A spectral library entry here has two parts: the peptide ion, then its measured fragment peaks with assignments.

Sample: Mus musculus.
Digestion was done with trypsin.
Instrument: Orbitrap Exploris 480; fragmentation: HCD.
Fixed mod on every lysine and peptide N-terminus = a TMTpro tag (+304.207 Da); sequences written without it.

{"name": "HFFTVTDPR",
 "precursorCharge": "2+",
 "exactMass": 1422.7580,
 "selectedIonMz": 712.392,
 "msms": [[140.083, 2], [157.110, 1, "y1-H2O"], [158.094, 2, "y1-NH3"], [175.120, 20, "y1"], [230.172, 2], [254.163, 3, "y2-H2O"], [255.147, 8, "y2-NH3"], [272.174, 100, "y2"], [305.216, 3, "intact tag"], [390.736, 1], [410.231, 1, "b4-H2O++"], [414.281, 5, "a1"], [442.276, 11, "b1"], [561.351, 3, "a2"], [589.346, 7, "b2"], [708.421, 2, "a3"], [736.416, 5, "b3"], [819.454, 2, "b4-H2O"], [837.464, 3, "b4"], [918.523, 1, "b5-H2O"], [936.533, 2, "b5"], [982.506, 1, "y8"], [1134.600, 1, "b7-H2O"], [1152.610, 10, "b7"], [1262.641, 1], [1263.640, 2], [1266.649, 1], [1267.651, 1], [1268.656, 2]]}
Confidence in the match: 99%

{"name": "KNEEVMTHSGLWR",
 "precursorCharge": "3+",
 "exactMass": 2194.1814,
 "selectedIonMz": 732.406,
 "msms": [[159.093, 7, "immonium W"], [175.120, 25, "y1"], [179.171, 6], [230.172, 18], [232.179, 8], [233.182, 17], [305.216, 14, "intact tag"], [344.174, 6, "y2-NH3"], [361.201, 5, "y2"], [376.253, 11], [388.290, 6], [444.781, 11], [451.323, 18], [463.287, 27], [490.808, 6, "b3++"], [531.308, 10, "y4"], [541.334, 5], [548.376, 19], [555.330, 17, "b4++"], [558.361, 9], [574.649, 6], [576.371, 44], [604.865, 13, "b5++"], [618.340, 15, "y5"], [670.387, 8, "b6++"], [694.445, 9], [720.911, 10, "b7++"], [726.405, 5, "precursor-H2O+++"], [728.416, 7], [755.400, 18, "y6"], [791.501, 21], [856.449, 14, "y7"], [888.554, 81], [982.019, 6], [987.488, 20, "y8"], [1008.530, 5], [1009.028, 14], [1012.035, 8], [1017.041, 12], [1017.539, 53], [1018.038, 100], [1033.037, 7], [1086.558, 19, "y9"], [1088.669, 6], [1215.602, 16, "y10"], [1302.798, 10], [1303.794, 15], [1306.794, 6], [1307.798, 8], [1344.647, 7, "y11"], [1458.690, 19, "y12"], [1801.888, 5], [1802.897, 7], [1854.914, 6], [1855.905, 10], [1870.936, 10], [1872.931, 36], [1874.928, 42], [1878.942, 10], [1880.951, 11], [1882.952, 9], [1884.967, 12], [1901.928, 6], [1903.924, 7]]}
Confidence in the match: 99%